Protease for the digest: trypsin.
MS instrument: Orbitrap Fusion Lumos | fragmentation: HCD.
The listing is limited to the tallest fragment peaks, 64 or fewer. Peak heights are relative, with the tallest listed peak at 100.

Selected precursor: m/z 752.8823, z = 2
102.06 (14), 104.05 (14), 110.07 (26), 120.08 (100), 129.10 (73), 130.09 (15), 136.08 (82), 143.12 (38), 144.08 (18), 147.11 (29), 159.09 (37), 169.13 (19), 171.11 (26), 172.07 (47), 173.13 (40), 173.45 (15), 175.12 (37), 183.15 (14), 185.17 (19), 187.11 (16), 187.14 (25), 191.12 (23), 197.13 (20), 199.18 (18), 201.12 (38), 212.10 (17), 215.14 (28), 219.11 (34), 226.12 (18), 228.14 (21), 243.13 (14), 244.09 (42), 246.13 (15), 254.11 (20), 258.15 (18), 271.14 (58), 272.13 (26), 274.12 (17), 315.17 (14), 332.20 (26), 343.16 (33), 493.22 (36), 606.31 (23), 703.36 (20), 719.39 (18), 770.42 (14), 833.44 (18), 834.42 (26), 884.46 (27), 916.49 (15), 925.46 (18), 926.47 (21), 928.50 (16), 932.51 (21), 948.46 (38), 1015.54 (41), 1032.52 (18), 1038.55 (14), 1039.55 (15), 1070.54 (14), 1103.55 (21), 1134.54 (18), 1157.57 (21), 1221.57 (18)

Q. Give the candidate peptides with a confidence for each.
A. LGISWNDLINM[+15.9949]GR
How sure: high

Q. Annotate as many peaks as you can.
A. 175.12 y1, 493.22 y4, 606.31 y5, 719.39 y6, 834.42 y7, 948.46 y8, 1134.54 y9, 1221.57 y10, 171.11 b2, 770.42 y7-CH4SO, 884.46 y8-CH4SO, 1070.54 y9-CH4SO, 1157.57 y10-CH4SO, 143.12 a2, 104.05 immonium M, 159.09 immonium W